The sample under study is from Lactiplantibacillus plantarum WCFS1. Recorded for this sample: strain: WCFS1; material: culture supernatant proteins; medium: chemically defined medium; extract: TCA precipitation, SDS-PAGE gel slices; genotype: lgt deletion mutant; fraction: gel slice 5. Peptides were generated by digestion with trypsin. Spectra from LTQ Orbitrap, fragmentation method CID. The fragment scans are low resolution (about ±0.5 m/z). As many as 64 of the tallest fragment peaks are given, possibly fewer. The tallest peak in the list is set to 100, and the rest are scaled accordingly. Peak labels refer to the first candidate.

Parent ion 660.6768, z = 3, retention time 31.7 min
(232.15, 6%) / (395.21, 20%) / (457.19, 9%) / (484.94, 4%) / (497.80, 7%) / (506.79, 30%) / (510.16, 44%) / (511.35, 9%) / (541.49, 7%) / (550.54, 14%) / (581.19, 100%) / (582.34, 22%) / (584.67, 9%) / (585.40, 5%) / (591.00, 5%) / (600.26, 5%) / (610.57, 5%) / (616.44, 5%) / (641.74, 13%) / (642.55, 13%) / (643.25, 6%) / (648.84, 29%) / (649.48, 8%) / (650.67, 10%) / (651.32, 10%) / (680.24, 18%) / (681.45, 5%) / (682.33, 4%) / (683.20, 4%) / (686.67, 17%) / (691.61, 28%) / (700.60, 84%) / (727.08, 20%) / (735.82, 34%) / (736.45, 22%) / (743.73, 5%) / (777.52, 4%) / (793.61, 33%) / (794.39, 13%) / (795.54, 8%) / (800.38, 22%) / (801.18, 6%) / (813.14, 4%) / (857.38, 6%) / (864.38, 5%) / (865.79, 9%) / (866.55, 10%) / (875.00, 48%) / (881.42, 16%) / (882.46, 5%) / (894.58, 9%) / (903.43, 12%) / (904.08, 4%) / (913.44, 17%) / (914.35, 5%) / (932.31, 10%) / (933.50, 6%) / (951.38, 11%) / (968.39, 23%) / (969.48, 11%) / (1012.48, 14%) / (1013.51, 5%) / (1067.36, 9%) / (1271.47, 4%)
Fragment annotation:
232.15 → y2
395.21 → y3
510.16 → y4
581.19 → y5
680.24 → y6
881.42 → y8
968.39 → y9
484.94 → y9++
1067.36 → y10
591.00 → y11++
600.26 → b6
800.38 → b8
913.44 → b9
457.19 → b9++
1012.48 → b10
506.79 → b10++
550.54 → b11++
650.67 → b13++
700.60 → b14++
735.82 → b15++
793.61 → b16++
875.00 → b17++
903.43 → b18++
864.38 → y8-NH3
951.38 → y9-NH3
683.20 → b7-H2O
497.80 → b10-H2O++
865.79 → b17-H2O++
894.58 → b18-H2O++
584.67 → y17+++ or b12-H2O++
511.35 → y4 iso1
582.34 → y5 iso1
882.46 → y8 iso1
914.35 → b9 iso1
969.48 → y9 iso1
1013.51 → b10 iso1
Call: DLKDGATVLVSSNVADYGR (99%)
Mods: none
Chemical formula: C84H138N24O31
Theoretical neutral mass: 1978.9960 Da
Matched intensity: 71%
Cleavages seen: 11 of 18
Precursor neutral mass: 1979.009 Da